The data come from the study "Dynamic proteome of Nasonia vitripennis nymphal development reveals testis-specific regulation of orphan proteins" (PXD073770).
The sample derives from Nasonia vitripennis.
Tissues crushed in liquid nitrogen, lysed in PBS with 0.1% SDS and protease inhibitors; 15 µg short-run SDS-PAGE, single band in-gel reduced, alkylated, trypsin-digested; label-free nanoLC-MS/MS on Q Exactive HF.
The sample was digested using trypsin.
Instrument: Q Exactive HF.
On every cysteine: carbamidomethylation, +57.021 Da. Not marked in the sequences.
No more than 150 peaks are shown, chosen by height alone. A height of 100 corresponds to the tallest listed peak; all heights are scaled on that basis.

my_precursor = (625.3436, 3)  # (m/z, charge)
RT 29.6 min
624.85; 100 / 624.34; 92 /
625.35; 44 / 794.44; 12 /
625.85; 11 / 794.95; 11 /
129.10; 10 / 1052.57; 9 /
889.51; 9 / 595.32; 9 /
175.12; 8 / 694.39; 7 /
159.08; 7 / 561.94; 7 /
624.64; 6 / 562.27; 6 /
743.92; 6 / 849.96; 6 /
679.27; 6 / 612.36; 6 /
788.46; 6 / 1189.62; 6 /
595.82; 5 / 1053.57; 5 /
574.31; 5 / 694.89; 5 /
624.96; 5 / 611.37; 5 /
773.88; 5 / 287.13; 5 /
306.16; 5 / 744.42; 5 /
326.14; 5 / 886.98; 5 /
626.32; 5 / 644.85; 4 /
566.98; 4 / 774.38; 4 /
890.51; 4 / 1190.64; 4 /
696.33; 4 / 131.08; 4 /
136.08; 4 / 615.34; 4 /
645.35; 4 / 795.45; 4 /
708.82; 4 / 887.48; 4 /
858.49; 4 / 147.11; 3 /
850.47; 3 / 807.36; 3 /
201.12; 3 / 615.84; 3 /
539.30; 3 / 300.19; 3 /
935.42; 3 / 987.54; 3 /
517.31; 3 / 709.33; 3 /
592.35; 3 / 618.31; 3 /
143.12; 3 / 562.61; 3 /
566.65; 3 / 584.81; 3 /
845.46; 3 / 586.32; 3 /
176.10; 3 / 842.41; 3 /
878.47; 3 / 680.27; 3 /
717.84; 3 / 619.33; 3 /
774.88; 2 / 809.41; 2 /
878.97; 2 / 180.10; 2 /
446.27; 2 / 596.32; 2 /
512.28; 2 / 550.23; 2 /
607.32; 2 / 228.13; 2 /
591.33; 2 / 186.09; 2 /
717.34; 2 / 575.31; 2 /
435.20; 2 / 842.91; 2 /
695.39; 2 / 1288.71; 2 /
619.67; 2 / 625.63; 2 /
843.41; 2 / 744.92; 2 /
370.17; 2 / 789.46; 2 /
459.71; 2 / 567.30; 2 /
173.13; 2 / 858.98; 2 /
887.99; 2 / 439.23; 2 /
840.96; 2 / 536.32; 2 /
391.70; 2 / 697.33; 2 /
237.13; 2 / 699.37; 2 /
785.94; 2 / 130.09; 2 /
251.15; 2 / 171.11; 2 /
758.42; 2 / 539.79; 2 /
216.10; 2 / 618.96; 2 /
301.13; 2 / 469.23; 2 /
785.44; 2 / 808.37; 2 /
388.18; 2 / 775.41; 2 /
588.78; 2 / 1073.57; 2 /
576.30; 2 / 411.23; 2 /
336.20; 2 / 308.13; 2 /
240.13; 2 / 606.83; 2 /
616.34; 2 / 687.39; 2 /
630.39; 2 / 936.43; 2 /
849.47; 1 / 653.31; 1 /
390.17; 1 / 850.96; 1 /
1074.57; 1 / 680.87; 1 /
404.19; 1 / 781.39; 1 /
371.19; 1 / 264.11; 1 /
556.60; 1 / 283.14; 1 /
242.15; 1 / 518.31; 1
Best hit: TGQTVVVHYTGTLANGKK
Confidence in the match: 0.99
Formula: C82H136N24O26
Error: +1.7 ppm
Matched intensity: 29%
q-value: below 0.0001
Taxon: Nasonia vitripennis
Neutral mass: 1873.009 Da
Fragment assignments: 794.44 y15++, 794.95 y15++ iso1, 129.10 y1-H2O+, 1052.57 y10+, 889.51 y9+, 595.32 y11++, 694.39 y13++, 159.08 b2+, 743.92 y14++, 849.96 y16-NH3++, 788.46 y8+, 1189.62 y11+, 595.82 y11++ iso1, 1053.57 y10+ iso1, 694.89 y13++ iso1, 287.13 b3+, 744.42 y14++ iso1, 886.98 y17++, 644.85 y12++, 890.51 y9+ iso1, 131.08 a2+, 136.08 immonium Y, 645.35 y12++ iso1, 795.45 y15++ iso2, 887.48 y17++ iso1, 147.11 y1+, 850.47 y16-NH3++ iso1, 300.19 TVV internal, 517.31 y5+, 586.32 b6+, 878.47 y17-NH3++, 878.97 y17-NH3++ iso1, 446.27 y4+, 596.32 y11++ iso2, 695.39 y13++ iso2, 1288.71 y12+, 744.92 y14++ iso2, 370.17 b4-H2O+, 789.46 y8+ iso1, 887.99 y17++ iso2, 785.94 y15-H2O++ iso1, 130.09 y1-NH3+, 469.23 b5-H2O+, 785.44 y15-H2O++, 388.18 b4+, 336.20 VVH internal, 630.39 y6+, 849.47 y16-H2O++, 850.96 y16-NH3++ iso2
Probably mixed in: STHLQELQQKEDEMR, charge 3, m/z 624.64; its peaks: 175.12 y1+, 306.16 y2+, 326.14 b3+, 435.20 y3+, 439.23 b4+, 550.23 y4+, 679.27 y5+, 696.33 b6+, 807.36 y6+, 809.41 b7+, 935.42 y7+